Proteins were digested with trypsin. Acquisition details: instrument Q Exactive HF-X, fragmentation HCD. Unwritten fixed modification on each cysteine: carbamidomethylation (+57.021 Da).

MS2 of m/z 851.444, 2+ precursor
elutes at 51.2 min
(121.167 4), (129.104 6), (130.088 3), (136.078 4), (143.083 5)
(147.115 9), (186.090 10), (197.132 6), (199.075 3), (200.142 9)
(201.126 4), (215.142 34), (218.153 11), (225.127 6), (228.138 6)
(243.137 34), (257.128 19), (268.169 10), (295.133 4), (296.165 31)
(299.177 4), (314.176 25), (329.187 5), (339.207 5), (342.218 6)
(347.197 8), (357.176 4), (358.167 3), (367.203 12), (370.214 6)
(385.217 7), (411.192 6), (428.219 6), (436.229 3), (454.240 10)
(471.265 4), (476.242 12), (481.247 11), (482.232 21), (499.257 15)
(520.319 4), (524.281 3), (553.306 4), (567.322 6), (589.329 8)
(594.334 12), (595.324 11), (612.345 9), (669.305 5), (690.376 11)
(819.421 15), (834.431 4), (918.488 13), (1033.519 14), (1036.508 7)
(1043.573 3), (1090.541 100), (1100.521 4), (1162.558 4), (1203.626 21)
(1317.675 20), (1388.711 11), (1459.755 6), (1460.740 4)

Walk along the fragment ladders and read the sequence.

In neutral form, the 2+ precursor at m/z 851.444 has a mass of 1700.873 Da.

y ions, from the C-terminus, starting at water plus a proton (19.018):
y1 147.115: +128.097 = K
y2 218.153: +71.038 = A
y3 347.197: +129.044 = E
y4 476.242: +129.045 = E
y5 589.329: +113.087 = L/I
y6 690.376: +101.047 = T
y7 819.421: +129.045 = E
y8 918.488: +99.067 = V
y9 1033.519: +115.031 = D
y10 1090.541: +57.022 = G
y11 1203.626: +113.085 = L/I
y12 1317.675: +114.049 = N
y13 1388.711: +71.036 = A
y14 1459.755: +71.044 = A
Taking the last y ion from MH+ leaves 242.13 = a gap consistent with E + L/I, or K + N

b series from the N-terminal end, starting value H+ (1.007):
b2 243.137: +242.130 = a gap consistent with E + L/I, or K + N
b3 314.176: +71.039 = A
b4 385.217: +71.041 = A
b5 499.257: +114.040 = N
b6 612.345: +113.088 = L/I

Putting the steps together: [gap 242.130]AANLGDVETLEEAK. This is not a full sequence. L = Leu or Ile.

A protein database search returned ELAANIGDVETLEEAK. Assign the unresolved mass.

242.130: EL, 242.127 by calculation
Calculated mass 1700.847 Da; observed 1700.873 Da.

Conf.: 99%
Annotated peaks: y10 at 1090.541 | a2 at 215.142 | b2 at 243.137 | b3-18 at 296.165 | b3 at 314.176 | b5-17 at 482.232 | y11 at 1203.626 | y12 at 1317.675 | internal AAN at 257.128 | y7 at 819.421 | b5 at 499.257 | y9 at 1033.519 | y8 at 918.488 | y4 at 476.242 | b4-18 at 367.203 | b6-18 at 594.334 | y6 at 690.376 | y2 at 218.153 | b5-18 at 481.247 | y13 at 1388.711 | internal AN at 186.090 | b6 at 612.345 | y2-18 at 200.142 | y1 at 147.115 | y5 at 589.329 | y3 at 347.197 | b4 at 385.217 | y1-18 at 129.104 | y14 at 1459.755 | b2-18 at 225.127 | internal LAAN at 370.214 | internal NI at 228.138 | y3-18 at 329.187 | internal AA at 143.083 | internal ANI at 299.177 | y2-17 at 201.126 | a5 at 471.265 | y1-17 at 130.088